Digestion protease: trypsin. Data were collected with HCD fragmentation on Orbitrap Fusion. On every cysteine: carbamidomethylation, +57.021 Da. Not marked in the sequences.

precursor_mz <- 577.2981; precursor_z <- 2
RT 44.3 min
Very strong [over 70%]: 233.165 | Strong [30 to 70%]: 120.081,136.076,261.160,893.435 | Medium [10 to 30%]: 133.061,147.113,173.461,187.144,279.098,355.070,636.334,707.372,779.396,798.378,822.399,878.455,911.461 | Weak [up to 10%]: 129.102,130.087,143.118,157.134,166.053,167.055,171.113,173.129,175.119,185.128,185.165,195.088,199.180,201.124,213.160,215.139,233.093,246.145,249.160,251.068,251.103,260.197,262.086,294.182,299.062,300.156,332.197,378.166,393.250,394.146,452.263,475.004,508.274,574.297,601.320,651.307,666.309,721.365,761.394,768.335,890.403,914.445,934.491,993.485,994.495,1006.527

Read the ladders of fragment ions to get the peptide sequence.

Precursor at m/z 577.2981 and 2+, hence neutral mass 1152.582 Da.

y series, C-terminal end first, starting from the mass of water plus a proton (19.018):
y1 147.113: +128.095 = K
y3 393.250: +246.137 = a gap that could be F + V
y4 508.274: +115.024 = D
y(n) 636.334: +128.060 = a gap that could be Q, or A + G
y(n) 707.372: +71.038 = A
y(n) 822.399: +115.027 = D
y(n) 893.435: +71.036 = A
y(n) 1006.527: +113.092 = L/I
From the last y ion up to MH+: 147.06 = F

Series: b; read from: N-terminus; start: a proton (1.007):
b2 261.160: +260.153 = a gap that could be F + L/I
b3 332.197: +71.037 = A

That gives FLADA<128.060>D<246.137>K; these steps do not settle the rest. Mass does not tell L from I, so L stands for either.

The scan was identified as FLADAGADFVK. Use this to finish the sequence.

The gap of 128.060 is GA, calculated 128.059.
The gap of 246.137 is FV, calculated 246.137.
The whole peptide comes to 1152.582 Da, against 1152.582 measured.

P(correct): 99%
Peaks accounted for: 147.11 -> y1 | 393.25 -> y3 | 508.27 -> y4 | 636.33 -> y6 | 707.37 -> y7 | 822.40 -> y8 | 893.44 -> y9 | 1006.53 -> y10 | 261.16 -> b2 | 332.20 -> b3 | 129.10 -> y1-H2O | 130.09 -> y1-NH3 | 890.40 -> b9-H2O | 233.17 -> a2 | 157.13 -> int(LA-CO) | 185.13 -> int(LA) | 300.16 -> int(LAD) | 120.08 -> imm F